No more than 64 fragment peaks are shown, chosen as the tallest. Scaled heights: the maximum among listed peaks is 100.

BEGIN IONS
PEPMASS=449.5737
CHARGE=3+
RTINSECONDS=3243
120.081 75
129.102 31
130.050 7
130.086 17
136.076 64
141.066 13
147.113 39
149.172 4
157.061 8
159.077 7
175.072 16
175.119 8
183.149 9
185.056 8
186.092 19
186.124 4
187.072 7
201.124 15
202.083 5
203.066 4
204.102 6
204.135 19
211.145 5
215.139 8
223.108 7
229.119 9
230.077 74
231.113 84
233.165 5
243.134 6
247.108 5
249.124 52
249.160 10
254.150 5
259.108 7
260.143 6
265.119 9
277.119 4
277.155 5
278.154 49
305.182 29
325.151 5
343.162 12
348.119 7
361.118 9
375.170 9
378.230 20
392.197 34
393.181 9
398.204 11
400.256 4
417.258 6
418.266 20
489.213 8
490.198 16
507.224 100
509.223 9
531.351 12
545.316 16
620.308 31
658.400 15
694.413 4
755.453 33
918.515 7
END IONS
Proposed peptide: ADLEYPLQNKR (0.99)
Mods: none | Molecular formula: C59H95N17O19 | Error: +0.2 ppm | Share of listed intensity explained: 16% | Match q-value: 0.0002 | Source protein: Asparagine--tRNA ligase (asnS, Q8RH70) | Location: 100-110 | Protein's organism: Fusobacterium nucleatum | Precursor neutral mass: 1345.699 Da | Order not fixed by the main ion series: A1-D2, L3-E4, N9-K10
Ions assigned:
136.076  imm. Y
159.077  a2
175.119  y1
187.072  b2
378.230  y6(2+)
417.258  y3
545.316  y4
658.400  y5
755.453  y6
918.515  y7
Another precursor seems to contribute: DSYILTGK/2 at m/z 448.74, with y1 147.113, b2 203.066, y2 204.135, y3 305.182, y4 418.266, y5 531.351, y6 694.413

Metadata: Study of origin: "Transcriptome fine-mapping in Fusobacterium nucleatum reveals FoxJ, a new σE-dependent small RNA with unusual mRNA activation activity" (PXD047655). This sample is of Fusobacterium nucleatum subsp. nucleatum ATCC 23726 origin. The sample: strain: ATCC 23726; material: cells; genome: NZ_CP028109.1. Enzyme used for proteolysis: trypsin. Instrument and fragmentation method: Orbitrap Fusion, HCD.